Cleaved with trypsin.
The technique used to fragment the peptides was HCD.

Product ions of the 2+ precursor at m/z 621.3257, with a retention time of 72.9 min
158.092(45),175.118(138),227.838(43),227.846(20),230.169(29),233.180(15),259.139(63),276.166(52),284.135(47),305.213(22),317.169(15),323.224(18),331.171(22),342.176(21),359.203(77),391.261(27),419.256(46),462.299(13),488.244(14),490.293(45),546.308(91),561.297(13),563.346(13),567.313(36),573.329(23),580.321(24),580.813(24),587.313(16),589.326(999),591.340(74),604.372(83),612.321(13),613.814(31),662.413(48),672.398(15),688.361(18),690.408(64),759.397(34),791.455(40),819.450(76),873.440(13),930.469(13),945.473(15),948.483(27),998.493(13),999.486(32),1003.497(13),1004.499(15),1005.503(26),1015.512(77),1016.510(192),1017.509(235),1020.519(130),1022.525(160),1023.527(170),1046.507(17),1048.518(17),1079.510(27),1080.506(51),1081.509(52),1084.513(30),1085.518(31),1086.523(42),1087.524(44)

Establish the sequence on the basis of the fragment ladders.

The precursor has m/z 621.3257 and charge 2+, which gives a neutral mass of 1240.637 Da.

The b ions, taken from the N-terminus, build up from a proton (1.007):
b1 419.256: +418.249 = N with the terminal +304.21
b2 490.293: +71.037 = A
b3 591.340: +101.047 = T
b4 690.408: +99.068 = V
b5 819.450: +129.042 = E
MH+ - H2O - last b ion: 404.18 = a gap of unknown composition

These singly charged ions give only part of the sequence: [+304.2071]-NATVE[gap 404.18].

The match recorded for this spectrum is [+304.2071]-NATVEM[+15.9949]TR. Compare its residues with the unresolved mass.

M[+15.9949]TR weighs 404.184, for the gap of 404.18.
Total: 1240.641 Da calculated, 1240.637 Da from the precursor.

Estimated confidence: 0.99
Peak labels: 175.12 [y1], 276.17 [y2], 419.26 [b1], 490.29 [b2], 591.34 [b3], 690.41 [b4], 819.45 [b5], 158.09 [y1-NH3], 259.14 [y2-NH3], 359.20 [y3-CH4SO], 488.24 [y4-CH4SO], 587.31 [y5-CH4SO], 688.36 [y6-CH4SO], 759.40 [y7-CH4SO], 573.33 [b3-H2O], 672.40 [b4-H2O], 948.48 [b6-H2O], 391.26 [a1], 462.30 [a2], 563.35 [a3], 662.41 [a4], 791.46 [a5], 589.33 [precursor-CH4SO++], 612.32 [precursor-H2O++], 305.21 [whole tag]